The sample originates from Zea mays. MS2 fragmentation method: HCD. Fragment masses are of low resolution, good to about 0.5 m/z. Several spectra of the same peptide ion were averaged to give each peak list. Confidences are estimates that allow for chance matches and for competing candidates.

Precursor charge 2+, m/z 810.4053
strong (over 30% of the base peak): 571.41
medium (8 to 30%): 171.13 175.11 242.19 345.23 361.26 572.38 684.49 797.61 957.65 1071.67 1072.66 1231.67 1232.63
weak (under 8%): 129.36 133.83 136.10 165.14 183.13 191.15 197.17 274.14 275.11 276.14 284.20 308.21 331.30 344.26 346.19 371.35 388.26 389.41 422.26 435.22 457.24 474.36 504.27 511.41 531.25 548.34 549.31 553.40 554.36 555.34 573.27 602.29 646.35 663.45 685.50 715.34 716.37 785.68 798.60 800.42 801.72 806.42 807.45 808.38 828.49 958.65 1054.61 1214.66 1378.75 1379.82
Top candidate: LGAFC[+57.0215]NC[+57.0215]LLPEGLR
Match probability: 0.99
Modified residues: carbamidomethylation on C5 and carbamidomethylation on C7
Formula: C70H114N20O20S2
Intensity explained: 80%
Fragment ions: 571.41 [y5] | 684.49 [y6] | 1071.67 [y9] | 1231.67 [y10] | 957.65 [y8] | 797.61 [y7] | 572.38 [y5 13C] | 345.23 [y3] | 242.19 [b3] | 1232.63 [y10 13C] | 171.13 [b2] | 1072.66 [y9 13C] | 175.11 [y1] | 361.26 [a4] | 958.65 [y8 13C] | 685.50 [y6 13C] | 554.36 [y5-17] | 798.60 [y7 13C] | 1378.75 [y11] | 553.40 [y5-18] | 806.42 [b7-17] | 663.45 [b6] | 474.36 [y4] | 1379.82 [y11 13C] | 457.24 [y4-17] | 1054.61 [y9-17] | 646.35 [b6-17] | 549.31 [b5] | 1214.66 [y10-17] | 807.45 [b7-17 13C] | 371.35 [b4-18] | 531.25 [b5-18]